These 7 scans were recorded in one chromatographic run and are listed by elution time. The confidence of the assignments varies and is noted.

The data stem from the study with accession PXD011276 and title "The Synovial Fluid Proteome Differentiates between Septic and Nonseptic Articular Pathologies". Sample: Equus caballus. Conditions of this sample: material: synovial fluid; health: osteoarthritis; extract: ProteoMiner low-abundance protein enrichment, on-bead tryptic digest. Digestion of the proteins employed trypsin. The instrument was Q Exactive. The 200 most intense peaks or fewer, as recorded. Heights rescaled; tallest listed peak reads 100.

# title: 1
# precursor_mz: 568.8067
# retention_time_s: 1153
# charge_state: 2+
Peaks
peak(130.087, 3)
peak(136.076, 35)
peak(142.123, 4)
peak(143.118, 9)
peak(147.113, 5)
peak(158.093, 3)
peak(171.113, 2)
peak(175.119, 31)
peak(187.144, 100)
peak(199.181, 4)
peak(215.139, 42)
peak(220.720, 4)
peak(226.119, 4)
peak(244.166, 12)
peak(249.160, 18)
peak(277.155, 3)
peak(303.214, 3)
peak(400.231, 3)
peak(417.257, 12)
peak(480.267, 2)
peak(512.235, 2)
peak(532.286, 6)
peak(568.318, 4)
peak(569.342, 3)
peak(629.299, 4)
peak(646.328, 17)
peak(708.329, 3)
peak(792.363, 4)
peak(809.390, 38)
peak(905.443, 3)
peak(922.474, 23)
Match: TLIYNN[Deamidated]NKR
Reliability: secure, 99%
Precursor mass error: +0.2 ppm
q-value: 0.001
Fragment matches: y1 at 175.119, y2 at 303.214, y3 at 417.257, y4 at 532.286, y5 at 646.328, y6 at 809.390, y7 at 922.474, b2 at 215.139, y1-17 at 158.093, y3-17 at 400.231, y5-17 at 629.299, y6-17 at 792.363, y7-17 at 905.443, a2 at 187.144, int. IY-28 at 249.160, int. IY at 277.155, Y immonium at 136.076

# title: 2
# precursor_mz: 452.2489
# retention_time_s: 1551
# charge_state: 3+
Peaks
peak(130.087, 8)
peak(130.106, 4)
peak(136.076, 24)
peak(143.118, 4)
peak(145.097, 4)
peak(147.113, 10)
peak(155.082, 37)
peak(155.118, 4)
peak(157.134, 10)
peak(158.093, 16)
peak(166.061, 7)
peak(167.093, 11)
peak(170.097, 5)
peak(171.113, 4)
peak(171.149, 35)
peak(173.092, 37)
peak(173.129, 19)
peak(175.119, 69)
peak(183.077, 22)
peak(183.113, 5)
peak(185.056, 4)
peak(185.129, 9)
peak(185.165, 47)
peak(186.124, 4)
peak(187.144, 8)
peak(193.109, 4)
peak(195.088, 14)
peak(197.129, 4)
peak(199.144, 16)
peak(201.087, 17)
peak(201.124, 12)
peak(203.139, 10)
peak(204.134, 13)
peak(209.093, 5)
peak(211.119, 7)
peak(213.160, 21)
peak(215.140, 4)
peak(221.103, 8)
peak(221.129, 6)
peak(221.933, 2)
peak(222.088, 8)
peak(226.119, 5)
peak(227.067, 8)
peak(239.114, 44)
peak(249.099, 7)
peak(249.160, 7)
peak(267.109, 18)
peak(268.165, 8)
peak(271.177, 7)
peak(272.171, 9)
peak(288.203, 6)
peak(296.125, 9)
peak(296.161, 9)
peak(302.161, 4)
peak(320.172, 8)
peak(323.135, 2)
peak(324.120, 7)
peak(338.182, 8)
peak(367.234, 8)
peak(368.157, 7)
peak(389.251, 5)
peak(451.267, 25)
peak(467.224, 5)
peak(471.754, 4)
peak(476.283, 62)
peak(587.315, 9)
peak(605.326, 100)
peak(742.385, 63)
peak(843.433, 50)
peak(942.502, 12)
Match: EALVVTHESTIR
Reliability: secure, 99%
Precursor mass error: -0.3 ppm
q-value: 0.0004
Fragment matches: y1 at 175.119, y2 at 288.203, y3 at 389.251, y4 at 476.283, y5 at 605.326, y6 at 742.385, y7 at 843.433, y8 at 942.502, y8^2 at 471.754, b2 at 201.087, y1-17 at 158.093, y2-17 at 271.177, y3-18^2 at 186.124, y5-18 at 587.315, b2-18 at 183.077, b3-18 at 296.161, a2 at 173.092, int. AL-28 at 157.134, int. VV-28 at 171.149, int. VT-28 at 173.129, int. VT-18 at 183.113, int. AL at 185.129, int. LV-28 at 185.165, int. TI-28 at 187.144, int. TI-18 at 197.129, int. VV at 199.144, int. VT at 201.124, int. TH-28 at 211.119, int. LV at 213.160, int. TI at 215.140, int. TH-18 at 221.103, int. TH at 239.114, int. HE-18 at 249.099, int. HE at 267.109, int. VTH-18 at 320.172, int. VTH at 338.182, int. THE at 368.157, int. VTHE at 467.224

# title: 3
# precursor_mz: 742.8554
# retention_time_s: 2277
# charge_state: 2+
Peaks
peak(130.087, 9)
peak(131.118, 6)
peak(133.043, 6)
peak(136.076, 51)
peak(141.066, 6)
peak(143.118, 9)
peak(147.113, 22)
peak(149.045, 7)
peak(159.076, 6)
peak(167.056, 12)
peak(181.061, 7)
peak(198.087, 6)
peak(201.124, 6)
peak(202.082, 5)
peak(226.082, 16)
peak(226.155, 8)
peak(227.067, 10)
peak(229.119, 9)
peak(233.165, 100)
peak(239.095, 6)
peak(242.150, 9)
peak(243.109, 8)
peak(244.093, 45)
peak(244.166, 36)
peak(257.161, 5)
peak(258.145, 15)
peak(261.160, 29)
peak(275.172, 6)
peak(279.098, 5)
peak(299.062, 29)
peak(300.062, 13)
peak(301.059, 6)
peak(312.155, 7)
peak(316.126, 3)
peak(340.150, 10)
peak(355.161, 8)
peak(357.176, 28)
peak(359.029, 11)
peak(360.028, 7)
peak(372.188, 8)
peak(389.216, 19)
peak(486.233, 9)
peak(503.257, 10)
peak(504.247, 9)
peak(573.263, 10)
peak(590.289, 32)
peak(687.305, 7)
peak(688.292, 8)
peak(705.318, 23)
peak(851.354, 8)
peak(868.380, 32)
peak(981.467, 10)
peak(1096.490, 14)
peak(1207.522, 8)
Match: FLQDIYN[Deamidated]SNNQK
Reliability: secure, 98%
Precursor mass error: +1.3 ppm
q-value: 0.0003
Fragment matches: y1 at 147.113, y2 at 275.172, y4 at 503.257, y5 at 590.289, y6 at 705.318, y7 at 868.380, y8 at 981.467, b2 at 261.160, b3 at 389.216, b4 at 504.247, b9 at 1096.490, y1-17 at 130.087, y2-18 at 257.161, y2-17 at 258.145, y5-17 at 573.263, y6-18 at 687.305, y6-17 at 688.292, y7-17 at 851.354, y10-17 at 1207.522, b3-17 at 372.188, b4-18 at 486.233, a2 at 233.165, int. DI-28 at 201.124, int. SN at 202.082, int. DI at 229.119, int. LQ at 242.150, int. NQ at 243.109, int. QD at 244.093, int. YN[Deamidated] at 279.098, int. SNN at 316.126, int. LQD at 357.176, Y immonium at 136.076

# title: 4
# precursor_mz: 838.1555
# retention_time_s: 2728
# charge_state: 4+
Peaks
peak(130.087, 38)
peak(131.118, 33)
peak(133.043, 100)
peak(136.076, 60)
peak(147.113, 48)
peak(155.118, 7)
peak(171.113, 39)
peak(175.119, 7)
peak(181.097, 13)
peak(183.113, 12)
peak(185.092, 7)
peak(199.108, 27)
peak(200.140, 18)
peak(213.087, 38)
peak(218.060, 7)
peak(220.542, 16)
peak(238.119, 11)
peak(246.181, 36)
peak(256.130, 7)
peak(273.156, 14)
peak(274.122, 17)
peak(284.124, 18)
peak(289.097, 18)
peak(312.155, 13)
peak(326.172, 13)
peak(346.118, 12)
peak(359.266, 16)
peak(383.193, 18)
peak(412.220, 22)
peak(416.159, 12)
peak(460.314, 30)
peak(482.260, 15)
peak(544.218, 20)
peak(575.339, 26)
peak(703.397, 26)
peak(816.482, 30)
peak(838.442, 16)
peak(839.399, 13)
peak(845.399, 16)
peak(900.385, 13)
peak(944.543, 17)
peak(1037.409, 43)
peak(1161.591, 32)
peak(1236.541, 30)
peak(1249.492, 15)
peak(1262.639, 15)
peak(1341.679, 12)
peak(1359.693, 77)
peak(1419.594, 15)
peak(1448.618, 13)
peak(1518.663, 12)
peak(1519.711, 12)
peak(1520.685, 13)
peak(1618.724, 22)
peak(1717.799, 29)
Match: KAPDAGGC[Carbamidomethyl]VH[Carbamidomethyl]ADPDLGVLC[Carbamidomethyl]PTGC[Carbamidomethyl]QLQDTLVK
Reliability: uncertain, 55%
Lower-ranked matches: KAPDAGGC[Carbamidomethyl]VHAD[Carbamidomethyl]PDLGVLC[Carbamidomethyl]PTGC[Carbamidomethyl]QLQDTLVK - outside chance, 5%; [Carbamidomethyl]-KAPDAGGC[Carbamidomethyl]VHADPDLGVLC[Carbamidomethyl]PTGC[Carbamidomethyl]QLQDTLVK - outside chance, 5%
Localization is not certain.
Fragment matches (best match): y1 at 147.113, y2 at 246.181, y3 at 359.266, y4 at 460.314, y5 at 575.339, y6 at 703.397, y7 at 816.482, y8 at 944.543, y10 at 1161.591, y11 at 1262.639, y12 at 1359.693, y13 at 1519.711, b2 at 200.140, b4 at 412.220, b12 at 1236.541, b14 at 1448.618, b16 at 1618.724, b17 at 1717.799, y1-17 at 130.087, y12-18 at 1341.679, b2-17 at 183.113, int. LG at 171.113, int. PT-18 at 181.097, int. PD-28 at 185.092, int. PT at 199.108, int. PD at 213.087, int. GC[Carbamidomethyl] at 218.060, int. PTG-18 at 238.119, int. PTG at 256.130, int. LC[Carbamidomethyl] at 274.122, int. APD at 284.124, int. C[Carbamidomethyl]Q at 289.097, int. PDL at 326.172, int. GC[Carbamidomethyl]Q at 346.118, int. PDLG at 383.193, int. C[Carbamidomethyl]PTG at 416.159, int. PDLGV at 482.260, int. PTGC[Carbamidomethyl]Q at 544.218, C(cam) immonium at 133.043

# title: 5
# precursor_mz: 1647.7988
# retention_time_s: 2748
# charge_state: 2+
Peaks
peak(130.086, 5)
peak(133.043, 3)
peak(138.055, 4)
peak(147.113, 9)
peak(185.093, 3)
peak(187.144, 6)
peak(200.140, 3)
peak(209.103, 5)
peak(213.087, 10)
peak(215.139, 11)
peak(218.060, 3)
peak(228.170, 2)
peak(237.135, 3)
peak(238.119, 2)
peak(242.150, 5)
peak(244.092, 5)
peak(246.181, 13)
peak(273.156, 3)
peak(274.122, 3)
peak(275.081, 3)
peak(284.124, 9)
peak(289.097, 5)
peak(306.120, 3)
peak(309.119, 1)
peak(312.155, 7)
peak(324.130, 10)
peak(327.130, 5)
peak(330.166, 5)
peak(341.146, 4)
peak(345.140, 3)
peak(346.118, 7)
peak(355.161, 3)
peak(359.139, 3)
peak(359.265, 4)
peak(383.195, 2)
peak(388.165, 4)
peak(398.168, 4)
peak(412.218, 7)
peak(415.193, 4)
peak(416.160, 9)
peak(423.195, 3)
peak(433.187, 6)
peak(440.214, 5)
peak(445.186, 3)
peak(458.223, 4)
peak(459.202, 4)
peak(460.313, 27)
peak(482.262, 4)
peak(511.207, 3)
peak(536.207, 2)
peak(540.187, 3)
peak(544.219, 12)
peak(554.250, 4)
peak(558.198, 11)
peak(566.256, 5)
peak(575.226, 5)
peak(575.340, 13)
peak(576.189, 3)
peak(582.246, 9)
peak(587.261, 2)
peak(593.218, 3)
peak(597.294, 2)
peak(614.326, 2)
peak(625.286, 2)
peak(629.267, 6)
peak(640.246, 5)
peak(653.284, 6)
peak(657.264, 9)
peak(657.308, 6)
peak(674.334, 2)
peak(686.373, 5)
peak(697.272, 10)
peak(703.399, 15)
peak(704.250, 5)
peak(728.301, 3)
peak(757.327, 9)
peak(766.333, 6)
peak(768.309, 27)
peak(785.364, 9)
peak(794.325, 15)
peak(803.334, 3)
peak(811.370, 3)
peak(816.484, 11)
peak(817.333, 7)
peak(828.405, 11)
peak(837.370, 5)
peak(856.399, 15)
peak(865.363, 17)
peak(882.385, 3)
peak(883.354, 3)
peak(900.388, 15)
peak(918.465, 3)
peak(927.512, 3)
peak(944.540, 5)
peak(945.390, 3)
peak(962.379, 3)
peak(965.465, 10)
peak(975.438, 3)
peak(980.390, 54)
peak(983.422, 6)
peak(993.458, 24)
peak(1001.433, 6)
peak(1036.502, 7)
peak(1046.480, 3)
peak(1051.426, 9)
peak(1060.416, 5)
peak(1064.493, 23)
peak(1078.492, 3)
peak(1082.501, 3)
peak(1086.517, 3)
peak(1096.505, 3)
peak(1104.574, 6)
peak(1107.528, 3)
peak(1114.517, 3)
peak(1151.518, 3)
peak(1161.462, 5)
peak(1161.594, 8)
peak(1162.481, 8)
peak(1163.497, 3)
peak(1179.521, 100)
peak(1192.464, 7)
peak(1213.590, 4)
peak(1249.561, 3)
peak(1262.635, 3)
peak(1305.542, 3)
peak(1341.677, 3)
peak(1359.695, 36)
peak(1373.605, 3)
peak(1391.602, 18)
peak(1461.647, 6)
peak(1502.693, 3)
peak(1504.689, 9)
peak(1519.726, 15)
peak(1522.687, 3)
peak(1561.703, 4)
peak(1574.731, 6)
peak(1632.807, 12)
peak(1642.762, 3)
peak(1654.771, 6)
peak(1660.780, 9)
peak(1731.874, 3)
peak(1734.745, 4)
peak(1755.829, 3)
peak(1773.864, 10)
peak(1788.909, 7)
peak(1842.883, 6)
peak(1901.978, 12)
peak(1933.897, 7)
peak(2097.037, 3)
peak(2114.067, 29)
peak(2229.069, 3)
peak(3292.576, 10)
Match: KAPDAGGC[Carbamidomethyl]VHADPDLGVLC[Carbamidomethyl]PTGC[Carbamidomethyl]QLQDTLVK at M+2
Reliability: secure, 99%
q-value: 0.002
Fragment matches: y1 at 147.113, y2 at 246.181, y3 at 359.265, y4 at 460.313, y5 at 575.340, y6 at 703.399, y7 at 816.484, y8 at 944.540, y9 at 1104.574, y10 at 1161.594, y11 at 1262.635, y12 at 1359.695, y13 at 1519.726, y14 at 1632.807, y15 at 1731.874, y16 at 1788.909, y17 at 1901.978, y19 at 2114.067, b2 at 200.140, b4 at 412.218, b7 at 597.294, b8 at 757.327, b9 at 856.399, b10 at 993.458, b11 at 1064.493, b12 at 1179.521, b14 at 1391.602, b15 at 1504.689, b16 at 1561.703, b17 at 1660.780, b18 at 1773.864, b19 at 1933.897, y1-17 at 130.086, y2-18 at 228.170, y6-17 at 686.373, y8-17 at 927.512, y12-18 at 1341.677, y13-17 at 1502.693, y19-17 at 2097.037, b11-18 at 1046.480, b17-18 at 1642.762, a9 at 828.405, a10 at 965.465, a11 at 1036.502, p at 3292.576, int. PD-28 at 185.093, int. TL-28 at 187.144, int. HA at 209.103, int. PD at 213.087, int. TL at 215.139, int. GC[Carbamidomethyl] at 218.060, int. VH at 237.135, int. QL at 242.150, int. QD at 244.092, int. LC[Carbamidomethyl] at 274.122, int. GGC[Carbamidomethyl] at 275.081, int. APD at 284.124, int. C[Carbamidomethyl]Q at 289.097, int. DTL-18 at 312.155, int. HAD at 324.130, int. QDT-18 at 327.130, int. DTL at 330.166, int. PDAG at 341.146, int. QDT at 345.140, int. GC[Carbamidomethyl]Q at 346.118, int. APDA at 355.161, int. C[Carbamidomethyl]PT at 359.139, int. PDLG at 383.195, int. PDAGG at 398.168, int. C[Carbamidomethyl]PTG at 416.160, int. LQDT at 458.223, int. GC[Carbamidomethyl]QL at 459.202, int. PDLGV at 482.262, int. PTGC[Carbamidomethyl]Q at 544.219, int. PDAGGC[Carbamidomethyl] at 558.198, int. PTGC[Carbamidomethyl]QL at 657.308, C(cam) immonium at 133.043

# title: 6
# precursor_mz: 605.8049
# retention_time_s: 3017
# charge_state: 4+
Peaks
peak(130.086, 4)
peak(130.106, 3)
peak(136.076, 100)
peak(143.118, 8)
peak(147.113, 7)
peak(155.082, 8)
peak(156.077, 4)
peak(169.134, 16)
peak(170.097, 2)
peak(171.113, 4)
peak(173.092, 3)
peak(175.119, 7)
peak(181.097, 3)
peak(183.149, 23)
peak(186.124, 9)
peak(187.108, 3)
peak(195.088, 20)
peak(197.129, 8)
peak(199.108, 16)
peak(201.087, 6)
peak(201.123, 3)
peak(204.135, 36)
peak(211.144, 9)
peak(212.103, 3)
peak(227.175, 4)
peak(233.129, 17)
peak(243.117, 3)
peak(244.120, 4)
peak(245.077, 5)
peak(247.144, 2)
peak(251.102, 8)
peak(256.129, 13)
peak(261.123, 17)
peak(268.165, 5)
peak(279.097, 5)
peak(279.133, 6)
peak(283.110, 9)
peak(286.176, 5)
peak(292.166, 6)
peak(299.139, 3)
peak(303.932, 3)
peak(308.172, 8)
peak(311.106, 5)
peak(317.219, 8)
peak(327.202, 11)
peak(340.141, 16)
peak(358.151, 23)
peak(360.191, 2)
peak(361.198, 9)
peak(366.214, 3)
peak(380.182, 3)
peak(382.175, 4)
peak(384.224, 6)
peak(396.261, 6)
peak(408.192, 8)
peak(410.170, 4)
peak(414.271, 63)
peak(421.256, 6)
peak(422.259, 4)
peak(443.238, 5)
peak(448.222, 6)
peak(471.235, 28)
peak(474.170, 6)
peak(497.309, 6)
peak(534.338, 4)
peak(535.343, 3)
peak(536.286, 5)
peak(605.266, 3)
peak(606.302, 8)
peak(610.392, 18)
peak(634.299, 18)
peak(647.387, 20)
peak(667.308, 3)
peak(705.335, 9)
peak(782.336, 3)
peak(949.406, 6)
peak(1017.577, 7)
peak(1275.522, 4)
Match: no reliable match

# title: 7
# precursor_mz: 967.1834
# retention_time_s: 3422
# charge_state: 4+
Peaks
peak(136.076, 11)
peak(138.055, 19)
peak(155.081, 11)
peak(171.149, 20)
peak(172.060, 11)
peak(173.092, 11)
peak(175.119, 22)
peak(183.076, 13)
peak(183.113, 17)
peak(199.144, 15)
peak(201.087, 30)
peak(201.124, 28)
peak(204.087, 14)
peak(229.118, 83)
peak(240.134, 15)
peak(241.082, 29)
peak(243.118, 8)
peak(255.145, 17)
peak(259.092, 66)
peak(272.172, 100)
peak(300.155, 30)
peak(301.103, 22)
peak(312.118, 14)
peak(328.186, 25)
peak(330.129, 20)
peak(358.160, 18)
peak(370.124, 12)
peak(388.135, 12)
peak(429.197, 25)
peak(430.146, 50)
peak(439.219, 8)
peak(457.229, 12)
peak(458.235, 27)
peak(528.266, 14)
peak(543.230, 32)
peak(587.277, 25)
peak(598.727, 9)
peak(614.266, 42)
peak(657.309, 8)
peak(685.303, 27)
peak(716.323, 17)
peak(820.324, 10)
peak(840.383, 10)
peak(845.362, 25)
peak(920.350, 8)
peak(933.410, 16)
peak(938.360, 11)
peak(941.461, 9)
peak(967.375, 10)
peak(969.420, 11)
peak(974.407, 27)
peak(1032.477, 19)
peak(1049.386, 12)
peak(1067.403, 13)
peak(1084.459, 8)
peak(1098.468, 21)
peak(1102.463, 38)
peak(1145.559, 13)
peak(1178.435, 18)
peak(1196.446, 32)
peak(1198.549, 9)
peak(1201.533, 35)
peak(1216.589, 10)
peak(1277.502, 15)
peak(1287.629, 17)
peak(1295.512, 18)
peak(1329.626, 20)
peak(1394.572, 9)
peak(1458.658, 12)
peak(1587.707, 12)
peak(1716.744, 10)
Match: EGVRAS[Phospho]EEEEVVEAEVVEVEEEKVQEEEEGEPR
Reliability: probable, 95%
Precursor mass error: +2.5 ppm
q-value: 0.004
Fragment matches: y1 at 175.119, y2 at 272.172, y4 at 458.235, y5 at 587.277, y6 at 716.323, y7 at 845.362, y8 at 974.407, y9 at 1102.463, y10 at 1201.533, y11 at 1329.626, y12 at 1458.658, y13 at 1587.707, y14 at 1716.744, b8 at 938.360, b9 at 1067.403, b10 at 1196.446, b10^2 at 598.727, b11 at 1295.512, b12 at 1394.572, y2-17 at 255.145, y9-18 at 1084.459, b8-98 at 840.383, b8-18 at 920.350, b9-98 at 969.420, b9-18 at 1049.386, b10-98 at 1098.468, b10-18 at 1178.435, b11-18 at 1277.502, int. VV-28 at 171.149, int. EA-28 at 173.092, int. EA-18 at 183.076, int. VV at 199.144, int. EA at 201.087, int. EV-28 at 201.124, int. EV at 229.118, int. EE-18 at 241.082, int. EE at 259.092, int. VEA at 300.155, int. EAE-18 at 312.118, int. EVV at 328.186, int. EAE at 330.129, int. EEV at 358.160, int. EEE-18 at 370.124, int. EEE at 388.135, int. VEAE at 429.197, int. EEVV at 457.229